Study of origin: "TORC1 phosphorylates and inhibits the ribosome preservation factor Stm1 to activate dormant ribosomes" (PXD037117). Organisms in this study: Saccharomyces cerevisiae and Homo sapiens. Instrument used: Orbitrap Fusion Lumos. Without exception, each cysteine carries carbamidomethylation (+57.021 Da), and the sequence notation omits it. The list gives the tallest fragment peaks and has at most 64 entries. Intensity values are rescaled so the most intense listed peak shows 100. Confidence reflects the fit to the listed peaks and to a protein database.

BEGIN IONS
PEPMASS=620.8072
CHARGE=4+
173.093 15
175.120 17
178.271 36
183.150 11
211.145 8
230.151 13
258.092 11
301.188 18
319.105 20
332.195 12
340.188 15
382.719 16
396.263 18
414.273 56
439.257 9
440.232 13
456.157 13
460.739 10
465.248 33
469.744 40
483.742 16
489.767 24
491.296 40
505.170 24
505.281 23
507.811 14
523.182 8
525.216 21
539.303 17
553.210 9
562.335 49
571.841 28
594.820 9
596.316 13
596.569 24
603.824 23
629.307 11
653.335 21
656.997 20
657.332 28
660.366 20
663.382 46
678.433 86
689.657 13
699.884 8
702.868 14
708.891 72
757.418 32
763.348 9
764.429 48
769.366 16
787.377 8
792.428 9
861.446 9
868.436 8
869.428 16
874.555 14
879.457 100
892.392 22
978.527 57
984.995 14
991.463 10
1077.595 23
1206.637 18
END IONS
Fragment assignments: {"175.120": "y1 +R", "491.296": "y4 +STK", "562.335": "y5 +A", "663.382": "y6 +T", "332.195": "y6++", "764.429": "y7 +T", "382.719": "y7++", "879.457": "y8 +D", "440.232": "y8++", "978.527": "y9 +V", "489.767": "y9++", "1077.595": "y10 +V", "539.303": "y10++", "1206.637": "y11 +E", "603.824": "y11++", "660.366": "y12++ +L", "708.891": "y13++ +P", "757.418": "y14++ +P", "505.281": "y14+++", "689.657": "y18+++", "173.093": "b2 +AT", "301.188": "b3 +K", "414.273": "b4 +I", "861.446": "y8-H2O", "594.820": "y11-H2O++", "699.884": "y13-H2O++", "984.995": "y18-H3PO4++", "396.263": "b4-H2O", "869.428": "b8-H3PO4", "483.742": "b9-H3PO4++", "702.868": "b13-H3PO4++", "596.316": "parent-H3PO4++++", "183.150": "internal IP-CO", "211.145": "internal IP", "230.151": "internal TK", "258.092": "internal PC", "340.188": "internal PLE", "439.257": "internal PLEV", "596.569": "parent-H3PO4++++ M+1"}
Candidates, best first:
#1 ATKIPCES[Phospho]PPLEVVDTTASTKR	99%
Chemical formula: C102H175N28O39PS
Precursor mass error: -1.3 ppm
Explained intensity: 65%
Backbone bonds with an ion: 15 of 21
Precursor neutral mass: 2479.200 Da
Residues the ladder does not order: A1-T2, P5-S8, S19-K21